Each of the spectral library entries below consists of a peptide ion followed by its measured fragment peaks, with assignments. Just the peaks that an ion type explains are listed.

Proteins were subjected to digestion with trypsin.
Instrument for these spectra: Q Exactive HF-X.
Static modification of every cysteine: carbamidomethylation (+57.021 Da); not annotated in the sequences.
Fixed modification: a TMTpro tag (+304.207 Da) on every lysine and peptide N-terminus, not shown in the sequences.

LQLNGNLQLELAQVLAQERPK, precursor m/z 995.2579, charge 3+
305.2149 (572) "cleaved tag"
390.3048 (283) "a1"
418.2985 (704) "b1"
451.3200 (460) "y1"
546.3569 (727) "b2"
548.3732 (451) "y2"
659.4424 (271) "b3"
704.4780 (239) "y3"
722.4341 (338) "y10^2"
778.9797 (368) "y11^2"
830.5069 (190) "b5"
944.5497 (949) "b6"
961.5759 (461) "y5"
964.0696 (203) "y14^2"
1032.6129 (530) "y6"
1057.6311 (625) "b7"
1145.6986 (731) "y7"
1218.6965 (274) "b19^2"
1244.7699 (431) "y8"
1372.8223 (427) "y9"
1427.8180 (215) "b10"
1443.8589 (999) "y10"
1685.9917 (330) "y12"
Certainty: secure

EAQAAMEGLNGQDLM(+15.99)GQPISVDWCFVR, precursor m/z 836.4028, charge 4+
120.0813 (58) "imm(F)"
158.0927 (43) "y1-17"
175.1189 (80) "y1"
183.1492 (124) "int(PI-28)"
186.0876 (49) "int(GQ)"
200.1031 (43) "int(AQ)"
211.1438 (46) "int(PI)"
261.0904 (91) "int(ME)"
274.1873 (70) "y2"
300.1293 (52) "int(NGQ)"
305.2146 (47) "cleaved tag"
318.1121 (74) "int(MEG)"
434.2570 (163) "b1"
505.2956 (98) "b2"
581.2869 (54) "y4"
633.3529 (370) "b3"
704.3902 (793) "b4"
767.3676 (362) "y5"
775.4267 (869) "b5"
882.3940 (212) "y6"
906.4672 (154) "b6"
981.4605 (90) "y7"
1035.5096 (123) "b7"
1068.4938 (520) "y8"
1278.6304 (999) "y10"
Certainty: secure

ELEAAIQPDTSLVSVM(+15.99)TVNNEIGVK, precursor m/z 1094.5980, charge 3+
213.0866 (56) "int(PD)"
249.0912 (25) "int(M(+15.99)T)"
296.1245 (57) "int(PDT-18)"
314.1349 (75) "int(PDT)"
358.1353 (27) "int(NNE)"
401.1665 (31) "int(PDTS)"
434.2577 (60) "b1"
451.3202 (382) "y1"
514.2505 (30) "int(PDTSL)"
547.3420 (42) "b2"
550.3887 (34) "y2"
607.4104 (458) "y3"
648.3862 (27) "a3"
676.3854 (125) "b3"
720.4940 (178) "y4"
747.4210 (170) "b4"
818.4579 (548) "b5"
849.5366 (43) "y5"
931.5431 (438) "b6"
963.5824 (51) "y6"
1031.6112 (37) "a7"
1059.6008 (999) "b7"
1077.6243 (155) "y7"
1277.7404 (45) "y9"
1360.7853 (36) "y10-64"
1554.8314 (30) "b12-18"
Certainty: secure